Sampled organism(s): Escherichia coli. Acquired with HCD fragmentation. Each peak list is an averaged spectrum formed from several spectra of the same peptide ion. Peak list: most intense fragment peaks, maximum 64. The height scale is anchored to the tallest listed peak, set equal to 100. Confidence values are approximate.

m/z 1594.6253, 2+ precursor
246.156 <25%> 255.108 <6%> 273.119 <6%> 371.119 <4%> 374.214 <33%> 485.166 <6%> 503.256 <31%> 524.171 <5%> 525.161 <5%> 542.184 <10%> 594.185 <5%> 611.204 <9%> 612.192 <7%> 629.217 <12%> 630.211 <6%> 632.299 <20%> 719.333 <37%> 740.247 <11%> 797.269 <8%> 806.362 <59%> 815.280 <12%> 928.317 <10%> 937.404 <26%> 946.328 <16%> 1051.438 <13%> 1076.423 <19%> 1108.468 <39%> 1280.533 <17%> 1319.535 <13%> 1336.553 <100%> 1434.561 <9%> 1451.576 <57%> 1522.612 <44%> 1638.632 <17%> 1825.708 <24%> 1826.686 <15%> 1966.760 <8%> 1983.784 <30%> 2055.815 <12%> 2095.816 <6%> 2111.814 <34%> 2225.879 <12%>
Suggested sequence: NASN[Deamidated]DGSEGMLGAGTGMDAN[Deamidated]GGNGNMSSEEQAR, probability 50%; else NASN[Deamidated]DGSEGMLGAGTGMDANGGN[Deamidated]GNMSSEEQAR, probability 25%; else N[Deamidated]ASNDGSEGMLGAGTGMDAN[Deamidated]GGNGNMSSEEQAR, probability 15%; else N[Deamidated]ASNDGSEGMLGAGTGMDANGGN[Deamidated]GNMSSEEQAR, probability 5%
Protein match: Peptidoglycan-associated lipoprotein (pal, P0A912)
Protein positions: 27-59
Annotation (best match): y2 246.156 | y3 374.214 | y4 503.256 | y5 632.299 | y6 719.333 | y7 806.362 | y8 937.404 | y9 1051.438 | y10 1108.468 | y13 1336.553 | y14 1451.576 | y15 1522.612 | y18 1825.708 | y20 1983.784 | y22 2111.814 | b3 273.119 | y13-NH3 1319.535 | y14-NH3 1434.561 | b3-H2O 255.108 | b4-NH3 371.119 | b5-H2O 485.166 | b6-H2O 542.184 | b7-H2O 629.217 | b9-H2O 815.280 | b10-H2O 946.328 | b7-H2O iso1 630.211 | y18 iso1 1826.686